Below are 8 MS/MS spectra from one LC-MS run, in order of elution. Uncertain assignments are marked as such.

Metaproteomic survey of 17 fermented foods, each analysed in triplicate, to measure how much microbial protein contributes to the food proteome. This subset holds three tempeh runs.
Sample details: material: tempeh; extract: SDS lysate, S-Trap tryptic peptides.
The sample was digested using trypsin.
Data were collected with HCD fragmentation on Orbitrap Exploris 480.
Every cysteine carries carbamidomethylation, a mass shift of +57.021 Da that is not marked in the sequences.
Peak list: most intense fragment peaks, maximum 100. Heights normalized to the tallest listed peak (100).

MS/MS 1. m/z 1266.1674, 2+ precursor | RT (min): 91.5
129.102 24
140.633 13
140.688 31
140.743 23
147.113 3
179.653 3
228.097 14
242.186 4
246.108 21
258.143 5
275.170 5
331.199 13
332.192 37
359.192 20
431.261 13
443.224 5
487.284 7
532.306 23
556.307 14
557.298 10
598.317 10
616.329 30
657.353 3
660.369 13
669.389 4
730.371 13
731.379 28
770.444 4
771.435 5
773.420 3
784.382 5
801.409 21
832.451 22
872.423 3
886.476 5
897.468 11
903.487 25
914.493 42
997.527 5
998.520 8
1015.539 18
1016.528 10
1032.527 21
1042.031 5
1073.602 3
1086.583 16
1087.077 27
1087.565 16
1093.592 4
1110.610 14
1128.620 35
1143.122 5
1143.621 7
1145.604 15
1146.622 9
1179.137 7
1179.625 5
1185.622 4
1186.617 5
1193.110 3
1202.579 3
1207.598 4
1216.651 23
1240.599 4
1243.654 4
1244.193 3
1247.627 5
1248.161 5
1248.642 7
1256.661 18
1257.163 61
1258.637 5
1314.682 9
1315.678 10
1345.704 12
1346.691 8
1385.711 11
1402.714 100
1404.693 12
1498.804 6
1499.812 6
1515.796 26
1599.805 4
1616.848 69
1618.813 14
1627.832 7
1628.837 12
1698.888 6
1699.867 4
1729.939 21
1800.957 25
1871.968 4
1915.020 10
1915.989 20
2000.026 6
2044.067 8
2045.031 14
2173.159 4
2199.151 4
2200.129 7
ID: SSAIKENAITIGEALEATAQTVGQK at M+1
Conf.: 90%
Assignments: [(147.113, "y1"), (275.170, "y2"), (332.192, "y3"), (431.261, "y4"), (532.306, "y5"), (660.369, "y6"), (832.451, "y8"), (903.487, "y9"), (1032.527, "y10"), (1145.604, "y11"), (1216.651, "y12"), (1345.704, "y13"), (1402.714, "y14"), (1515.796, "y15"), (1616.848, "y16"), (1729.939, "y17"), (1800.957, "y18"), (1915.020, "y19"), (2044.067, "y20"), (1086.583, "y21²⁺"), (1143.122, "y22²⁺"), (246.108, "b3"), (359.192, "b4"), (487.284, "b5"), (616.329, "b6"), (730.371, "b7"), (801.409, "b8"), (914.493, "b9"), (1015.539, "b10"), (1128.620, "b11"), (1314.682, "b13"), (1385.711, "b14"), (1498.804, "b15"), (1627.832, "b16"), (1698.888, "b17"), (2199.151, "b22"), (129.102, "y1-H2O"), (258.143, "y2-NH3"), (1599.805, "y16-NH3"), (228.097, "b3-H2O"), (598.317, "b6-H2O"), (784.382, "b8-NH3"), (897.468, "b9-NH3"), (997.527, "b10-H2O"), (998.520, "b10-NH3"), (1110.610, "b11-H2O"), (1042.031, "b21-NH3²⁺"), (331.199, "a4"), (1256.661, "precursor-H2O²⁺"), (1257.163, "precursor-NH3²⁺"), (242.186, "IK internal"), (443.224, "KENA internal"), (731.379, "b7 iso1"), (1087.077, "y21²⁺ iso1"), (1143.621, "y22²⁺ iso1"), (1315.678, "b13 iso1"), (1499.812, "b15 iso1"), (1628.837, "b16 iso1")]

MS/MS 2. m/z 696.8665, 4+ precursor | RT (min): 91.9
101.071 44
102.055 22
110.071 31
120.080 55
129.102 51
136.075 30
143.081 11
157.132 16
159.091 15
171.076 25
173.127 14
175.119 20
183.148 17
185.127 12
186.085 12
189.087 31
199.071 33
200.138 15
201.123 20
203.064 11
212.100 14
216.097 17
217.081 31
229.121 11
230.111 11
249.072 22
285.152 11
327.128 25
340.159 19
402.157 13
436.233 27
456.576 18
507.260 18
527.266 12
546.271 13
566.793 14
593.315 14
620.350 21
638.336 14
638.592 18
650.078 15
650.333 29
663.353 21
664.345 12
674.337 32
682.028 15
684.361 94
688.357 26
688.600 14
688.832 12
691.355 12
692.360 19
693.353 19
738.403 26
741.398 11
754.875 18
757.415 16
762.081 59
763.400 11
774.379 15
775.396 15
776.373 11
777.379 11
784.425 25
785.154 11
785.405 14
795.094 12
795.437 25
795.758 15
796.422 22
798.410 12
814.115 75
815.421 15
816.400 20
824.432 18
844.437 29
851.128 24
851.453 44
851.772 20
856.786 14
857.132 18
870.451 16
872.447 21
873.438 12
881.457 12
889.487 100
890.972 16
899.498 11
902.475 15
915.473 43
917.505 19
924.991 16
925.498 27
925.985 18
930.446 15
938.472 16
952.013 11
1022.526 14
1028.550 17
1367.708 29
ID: N[Deamidated]TQGVAGLGHAPISLPNQLASHFGLQR
Conf.: 90%
Lower-ranked matches: NTQ[Deamidated]GVAGLGHAPISLPNQLASHFGLQR (confidence 5%)
Too few site-determining ions to place the modification firmly.
Assignments (first sequence): [(175.119, "y1"), (620.350, "y5"), (757.415, "y6"), (844.437, "y7"), (915.473, "y8"), (1028.550, "y9"), (1367.708, "y12"), (684.361, "y12²⁺"), (456.576, "y12³⁺"), (784.425, "y14²⁺"), (889.487, "y16²⁺"), (924.991, "y17²⁺"), (738.403, "y21³⁺"), (762.081, "y22³⁺"), (795.094, "y23³⁺"), (814.115, "y24³⁺"), (856.786, "y25³⁺"), (217.081, "b2"), (402.157, "b4"), (199.071, "b2-H2O"), (327.128, "b3-H2O"), (870.451, "b18-NH3²⁺"), (189.087, "a2"), (692.360, "precursor-H2O⁴⁺"), (285.152, "QGV internal"), (340.159, "PNQ internal"), (101.071, "imm Q"), (110.071, "imm H"), (120.080, "imm F"), (925.498, "y17²⁺ iso1")]

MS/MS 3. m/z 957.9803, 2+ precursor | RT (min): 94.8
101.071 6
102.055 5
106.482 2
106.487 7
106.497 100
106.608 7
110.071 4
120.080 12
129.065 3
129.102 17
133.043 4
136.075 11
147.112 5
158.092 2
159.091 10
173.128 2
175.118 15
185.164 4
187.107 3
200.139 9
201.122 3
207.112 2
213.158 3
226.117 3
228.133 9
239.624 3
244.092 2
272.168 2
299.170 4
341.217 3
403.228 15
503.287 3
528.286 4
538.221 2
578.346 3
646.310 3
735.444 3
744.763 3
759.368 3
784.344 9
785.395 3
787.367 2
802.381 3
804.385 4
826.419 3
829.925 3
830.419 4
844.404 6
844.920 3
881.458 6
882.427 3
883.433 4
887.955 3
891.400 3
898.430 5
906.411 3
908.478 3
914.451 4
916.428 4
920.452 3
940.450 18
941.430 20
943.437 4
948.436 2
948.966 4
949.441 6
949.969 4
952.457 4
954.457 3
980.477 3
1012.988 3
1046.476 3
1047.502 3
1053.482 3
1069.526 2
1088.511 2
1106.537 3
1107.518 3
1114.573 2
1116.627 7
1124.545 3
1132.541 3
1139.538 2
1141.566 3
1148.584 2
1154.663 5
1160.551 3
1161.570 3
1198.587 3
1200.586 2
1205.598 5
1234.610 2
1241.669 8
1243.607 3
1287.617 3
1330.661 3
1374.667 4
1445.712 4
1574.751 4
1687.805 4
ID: NILEASYDTKFEEIN[Deamidated]K
Conf.: 50%
Assignments: [(147.112, "y1"), (908.478, "y7"), (1124.545, "y9"), (1287.617, "y10"), (1374.667, "y11"), (1574.751, "y13"), (1687.805, "y14"), (844.404, "y14²⁺"), (228.133, "b2"), (341.217, "b3"), (906.411, "b8"), (129.102, "y1-H2O"), (1106.537, "y9-H2O"), (1107.518, "y9-NH3"), (200.139, "a2"), (948.966, "precursor-H2O²⁺"), (949.441, "precursor-NH3²⁺"), (102.055, "imm E"), (120.080, "imm F"), (136.075, "imm Y")]

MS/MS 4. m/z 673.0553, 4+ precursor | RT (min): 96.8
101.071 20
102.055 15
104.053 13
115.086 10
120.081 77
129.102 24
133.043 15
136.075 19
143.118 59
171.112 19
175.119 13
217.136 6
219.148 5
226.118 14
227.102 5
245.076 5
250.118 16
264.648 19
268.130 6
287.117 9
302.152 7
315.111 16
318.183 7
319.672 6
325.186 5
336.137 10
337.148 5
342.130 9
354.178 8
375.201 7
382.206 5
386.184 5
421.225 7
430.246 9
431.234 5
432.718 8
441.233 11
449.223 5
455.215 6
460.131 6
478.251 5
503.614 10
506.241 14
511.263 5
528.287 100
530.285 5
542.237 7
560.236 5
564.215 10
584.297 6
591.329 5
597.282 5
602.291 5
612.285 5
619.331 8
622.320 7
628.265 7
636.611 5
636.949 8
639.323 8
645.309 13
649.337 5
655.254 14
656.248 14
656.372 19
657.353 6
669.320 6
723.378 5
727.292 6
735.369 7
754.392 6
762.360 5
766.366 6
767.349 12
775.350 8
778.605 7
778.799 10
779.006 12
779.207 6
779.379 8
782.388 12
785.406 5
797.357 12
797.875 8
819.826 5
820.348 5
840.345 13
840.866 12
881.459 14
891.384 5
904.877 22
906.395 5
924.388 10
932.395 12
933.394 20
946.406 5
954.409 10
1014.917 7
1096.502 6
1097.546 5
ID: GIFGMIYPGCPSTFEEPQQPQQR and a sodium ion in place of a proton (+21.982 Da), position not fixed by the fragments
Conf.: 90%
Assignments: [(175.119, "y1"), (431.234, "y3"), (528.287, "y4"), (264.648, "y4²⁺"), (881.459, "y7"), (441.233, "y7²⁺"), (797.357, "y13²⁺"), (954.409, "y16²⁺"), (171.112, "b2"), (318.183, "b3"), (375.201, "b4"), (506.241, "b5"), (619.331, "b6"), (782.388, "b7"), (1096.502, "b10"), (511.263, "y4-NH3"), (639.323, "y5-NH3"), (432.718, "y7-NH3²⁺"), (143.118, "a2"), (478.251, "a5"), (591.329, "a6"), (754.392, "a7"), (302.152, "GMI internal"), (315.111, "PGC internal"), (336.137, "FGM internal"), (354.178, "PQQ internal"), (449.223, "IFGM internal"), (101.071, "imm Q"), (102.055, "imm E"), (104.053, "imm M"), (120.081, "imm F"), (133.043, "imm C(cam)"), (136.075, "imm Y")]

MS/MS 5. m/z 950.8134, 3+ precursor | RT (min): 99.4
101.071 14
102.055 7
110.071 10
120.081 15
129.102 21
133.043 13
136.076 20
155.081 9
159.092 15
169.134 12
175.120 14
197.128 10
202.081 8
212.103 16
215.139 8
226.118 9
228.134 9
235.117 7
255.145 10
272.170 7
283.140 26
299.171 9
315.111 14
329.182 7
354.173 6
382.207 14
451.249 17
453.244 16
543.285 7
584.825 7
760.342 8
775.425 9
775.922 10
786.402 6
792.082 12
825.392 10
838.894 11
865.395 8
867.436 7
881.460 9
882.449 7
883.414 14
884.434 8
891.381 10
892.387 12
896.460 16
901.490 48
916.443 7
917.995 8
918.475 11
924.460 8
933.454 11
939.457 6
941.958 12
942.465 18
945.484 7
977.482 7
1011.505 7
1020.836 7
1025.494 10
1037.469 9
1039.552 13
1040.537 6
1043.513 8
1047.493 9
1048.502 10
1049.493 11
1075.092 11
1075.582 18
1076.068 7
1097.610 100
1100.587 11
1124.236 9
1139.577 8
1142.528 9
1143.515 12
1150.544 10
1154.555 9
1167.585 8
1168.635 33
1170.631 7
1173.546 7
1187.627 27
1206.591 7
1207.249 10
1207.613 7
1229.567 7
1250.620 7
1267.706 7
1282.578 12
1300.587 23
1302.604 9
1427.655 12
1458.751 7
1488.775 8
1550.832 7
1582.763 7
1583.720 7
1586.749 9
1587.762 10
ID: GPTADGDLGVCVSAPGGAVAPVPTWTLQR at M+1
Conf.: 90%
Assignments: [(175.120, "y1"), (901.490, "y7"), (451.249, "y7²⁺"), (1097.610, "y9"), (1168.635, "y10"), (584.825, "y10²⁺"), (1267.706, "y11"), (775.425, "y15²⁺"), (155.081, "b2"), (883.414, "b10"), (1142.528, "b12"), (1229.567, "b13"), (1300.587, "b14"), (1167.585, "y23-NH3²⁺"), (865.395, "b10-H2O"), (1282.578, "b14-H2O"), (228.134, "a3"), (212.103, "PGG internal"), (226.118, "APG internal"), (283.140, "APGG internal"), (299.171, "GAVA internal"), (382.207, "PGGAV internal"), (453.244, "PGGAVA internal"), (101.071, "imm Q"), (133.043, "imm C(cam)"), (159.092, "imm W"), (775.922, "y15²⁺ iso1")]

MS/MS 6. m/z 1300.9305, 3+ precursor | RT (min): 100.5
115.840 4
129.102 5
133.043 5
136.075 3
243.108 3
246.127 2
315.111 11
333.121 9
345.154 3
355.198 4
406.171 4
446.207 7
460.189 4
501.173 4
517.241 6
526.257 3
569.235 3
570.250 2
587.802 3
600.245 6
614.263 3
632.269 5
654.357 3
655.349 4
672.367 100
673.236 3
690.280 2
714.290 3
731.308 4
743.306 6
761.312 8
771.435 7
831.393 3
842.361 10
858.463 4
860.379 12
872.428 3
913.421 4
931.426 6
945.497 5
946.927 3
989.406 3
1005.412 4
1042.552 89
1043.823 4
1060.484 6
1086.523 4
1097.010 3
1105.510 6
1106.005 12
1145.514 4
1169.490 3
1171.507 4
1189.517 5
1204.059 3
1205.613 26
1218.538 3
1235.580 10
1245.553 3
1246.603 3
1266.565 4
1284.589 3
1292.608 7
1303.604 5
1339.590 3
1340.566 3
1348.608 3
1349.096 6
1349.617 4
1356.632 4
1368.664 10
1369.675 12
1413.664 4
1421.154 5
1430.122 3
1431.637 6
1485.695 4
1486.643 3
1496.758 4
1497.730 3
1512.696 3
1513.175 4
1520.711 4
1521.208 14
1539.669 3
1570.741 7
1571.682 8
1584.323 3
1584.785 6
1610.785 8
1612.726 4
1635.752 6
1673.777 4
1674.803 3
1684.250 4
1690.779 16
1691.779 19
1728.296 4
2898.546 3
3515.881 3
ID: ATCLADEVAEEIEKMPCEN[Deamidated]VNQYYPSSVPGSGNLK
Conf.: 75%
Lower-ranked matches: ATCLADEVAEEIEKMPCENVN[Deamidated]QYYPSSVPGSGNLK (confidence 10%); ATCLADEVAEEIEKMPCENVNQ[Deamidated]YYPSSVPGSGNLK (confidence 5%)
Too few site-determining ions to place the modification firmly.
Assignments (first sequence): [(672.367, "y7"), (771.435, "y8"), (858.463, "y9"), (945.497, "y10"), (1042.552, "y11"), (1205.613, "y12"), (1368.664, "y13"), (1496.758, "y14"), (1610.785, "y15"), (1106.005, "y20²⁺"), (1171.507, "y21²⁺"), (1235.580, "y22²⁺"), (1356.632, "y24²⁺"), (1421.154, "y25²⁺"), (1485.695, "y26²⁺"), (1521.208, "y27²⁺"), (1570.741, "y28²⁺"), (1728.296, "y31²⁺"), (333.121, "b3"), (446.207, "b4"), (517.241, "b5"), (632.269, "b6"), (761.312, "b7"), (860.379, "b8"), (931.426, "b9"), (1189.517, "b11"), (1431.637, "b13"), (1690.779, "b15"), (1430.122, "b24²⁺"), (129.102, "y1-H2O"), (654.357, "y7-H2O"), (655.349, "y7-NH3"), (1097.010, "y20-H2O²⁺"), (1512.696, "y27-NH3²⁺"), (1684.250, "y30-NH3²⁺"), (315.111, "b3-H2O"), (614.263, "b6-H2O"), (743.306, "b7-H2O"), (842.361, "b8-H2O"), (913.421, "b9-H2O"), (1284.589, "b12-H2O"), (1339.590, "b23-H2O²⁺"), (1513.175, "b26-H2O²⁺"), (243.108, "NQ internal"), (406.171, "NQY internal"), (460.189, "CLAD internal"), (569.235, "NQYY internal"), (133.043, "imm C(cam)"), (136.075, "imm Y"), (1369.675, "y13 iso1"), (1691.779, "b15 iso1")]

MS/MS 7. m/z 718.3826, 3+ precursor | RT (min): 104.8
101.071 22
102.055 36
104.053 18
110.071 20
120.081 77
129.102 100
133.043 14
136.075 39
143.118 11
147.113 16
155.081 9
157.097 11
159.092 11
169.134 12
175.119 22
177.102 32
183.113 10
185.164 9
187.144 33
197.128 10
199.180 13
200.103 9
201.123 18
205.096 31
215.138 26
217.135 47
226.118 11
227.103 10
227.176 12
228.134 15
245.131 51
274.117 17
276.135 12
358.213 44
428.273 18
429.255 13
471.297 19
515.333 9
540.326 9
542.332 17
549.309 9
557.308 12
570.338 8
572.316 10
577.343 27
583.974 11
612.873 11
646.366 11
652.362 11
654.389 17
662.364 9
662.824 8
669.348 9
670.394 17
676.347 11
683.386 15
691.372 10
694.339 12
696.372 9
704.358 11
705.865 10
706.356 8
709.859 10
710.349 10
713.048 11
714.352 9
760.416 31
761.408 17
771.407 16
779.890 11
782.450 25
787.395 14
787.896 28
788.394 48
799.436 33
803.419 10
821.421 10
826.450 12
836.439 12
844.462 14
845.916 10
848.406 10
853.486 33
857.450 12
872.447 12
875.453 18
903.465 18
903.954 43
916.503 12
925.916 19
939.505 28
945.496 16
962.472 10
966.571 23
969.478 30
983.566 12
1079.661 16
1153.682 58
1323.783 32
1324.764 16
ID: GFAPEFLKEAFGVNMQIVR
Conf.: 90%
Assignments: [(175.119, "y1"), (515.333, "y4"), (646.366, "y5"), (760.416, "y6"), (916.503, "y8"), (696.372, "y12²⁺"), (826.450, "y14²⁺"), (939.505, "y16²⁺"), (205.096, "b2"), (276.135, "b3"), (177.102, "a2"), (101.071, "imm Q"), (102.055, "imm E"), (104.053, "imm M"), (120.081, "imm F")]

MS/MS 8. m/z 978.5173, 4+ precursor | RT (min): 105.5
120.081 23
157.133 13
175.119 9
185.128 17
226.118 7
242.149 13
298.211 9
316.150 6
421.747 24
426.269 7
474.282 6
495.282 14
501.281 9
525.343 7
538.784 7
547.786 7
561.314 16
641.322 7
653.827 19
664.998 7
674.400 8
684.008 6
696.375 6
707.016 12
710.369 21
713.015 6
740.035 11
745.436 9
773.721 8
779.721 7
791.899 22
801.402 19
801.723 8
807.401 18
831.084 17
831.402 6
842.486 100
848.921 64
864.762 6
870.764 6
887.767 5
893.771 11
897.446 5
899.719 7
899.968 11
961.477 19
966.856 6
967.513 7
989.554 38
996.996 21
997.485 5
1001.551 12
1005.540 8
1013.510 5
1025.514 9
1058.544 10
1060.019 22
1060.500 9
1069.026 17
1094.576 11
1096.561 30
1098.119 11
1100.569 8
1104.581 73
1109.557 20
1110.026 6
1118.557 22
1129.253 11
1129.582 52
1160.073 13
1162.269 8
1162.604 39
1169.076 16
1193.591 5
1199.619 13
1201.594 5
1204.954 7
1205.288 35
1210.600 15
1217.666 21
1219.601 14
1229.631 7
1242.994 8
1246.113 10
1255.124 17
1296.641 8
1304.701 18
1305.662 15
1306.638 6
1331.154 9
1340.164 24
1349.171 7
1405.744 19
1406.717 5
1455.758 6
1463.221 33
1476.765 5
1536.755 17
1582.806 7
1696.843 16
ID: ALIQVVNCN[Deamidated]GERVFDGELQEGRVLIVPQNFVVAAR
Conf.: 70%
Lower-ranked matches: ALIQVVN[Deamidated]CNGERVFDGELQEGRVLIVPQNFVVAAR (confidence 15%)
Too few site-determining ions to place the modification firmly.
Assignments (first sequence): [(175.119, "y1"), (1001.551, "y9"), (501.281, "y9²⁺"), (1098.119, "y20²⁺"), (966.856, "y26³⁺"), (1058.544, "y28³⁺"), (1096.561, "y29³⁺"), (1129.582, "y30³⁺"), (1162.604, "y31³⁺"), (1205.288, "y32³⁺"), (1242.994, "y33³⁺"), (185.128, "b2"), (298.211, "b3"), (426.269, "b4"), (525.343, "b5"), (1013.510, "b9"), (801.402, "b14²⁺"), (1455.758, "b26²⁺"), (157.133, "a2"), (242.149, "VAA internal"), (120.081, "imm F")]